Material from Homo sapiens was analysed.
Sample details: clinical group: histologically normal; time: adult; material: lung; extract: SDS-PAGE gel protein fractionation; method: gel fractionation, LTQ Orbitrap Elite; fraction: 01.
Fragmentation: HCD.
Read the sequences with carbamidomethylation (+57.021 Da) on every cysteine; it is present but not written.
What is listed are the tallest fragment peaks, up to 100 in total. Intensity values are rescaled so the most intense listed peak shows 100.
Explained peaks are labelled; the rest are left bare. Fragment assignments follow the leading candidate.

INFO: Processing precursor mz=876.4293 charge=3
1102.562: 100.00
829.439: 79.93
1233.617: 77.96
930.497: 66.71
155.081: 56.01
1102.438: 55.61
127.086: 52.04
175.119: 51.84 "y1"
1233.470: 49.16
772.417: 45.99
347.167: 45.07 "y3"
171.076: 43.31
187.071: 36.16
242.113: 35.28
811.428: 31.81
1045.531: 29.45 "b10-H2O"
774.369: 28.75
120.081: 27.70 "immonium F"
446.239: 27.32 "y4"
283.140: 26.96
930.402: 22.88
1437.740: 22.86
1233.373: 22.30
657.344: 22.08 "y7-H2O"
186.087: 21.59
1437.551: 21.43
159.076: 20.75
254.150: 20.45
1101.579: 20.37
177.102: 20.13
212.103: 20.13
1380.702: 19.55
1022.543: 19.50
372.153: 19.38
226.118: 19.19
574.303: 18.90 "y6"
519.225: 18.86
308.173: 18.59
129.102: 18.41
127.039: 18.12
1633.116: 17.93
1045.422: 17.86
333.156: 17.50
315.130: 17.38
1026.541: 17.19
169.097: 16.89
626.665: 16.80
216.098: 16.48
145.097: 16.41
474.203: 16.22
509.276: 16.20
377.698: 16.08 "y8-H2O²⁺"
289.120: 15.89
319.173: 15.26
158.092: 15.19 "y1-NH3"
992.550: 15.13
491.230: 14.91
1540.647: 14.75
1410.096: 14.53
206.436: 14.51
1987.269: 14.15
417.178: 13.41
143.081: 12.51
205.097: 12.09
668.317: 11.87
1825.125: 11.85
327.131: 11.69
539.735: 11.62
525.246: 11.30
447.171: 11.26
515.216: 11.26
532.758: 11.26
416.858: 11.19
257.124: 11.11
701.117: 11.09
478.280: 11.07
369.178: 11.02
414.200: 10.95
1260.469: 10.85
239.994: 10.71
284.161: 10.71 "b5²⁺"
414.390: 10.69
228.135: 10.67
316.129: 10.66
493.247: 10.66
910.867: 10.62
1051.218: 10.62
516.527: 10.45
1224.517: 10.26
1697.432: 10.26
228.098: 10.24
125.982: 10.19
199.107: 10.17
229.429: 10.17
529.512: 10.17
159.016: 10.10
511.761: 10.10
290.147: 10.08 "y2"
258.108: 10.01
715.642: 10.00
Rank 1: [Acetyl]-LPGEKGPRGEQGFMGNTGPTGAVGDR
Match probability: 60%
Could also be: nothing close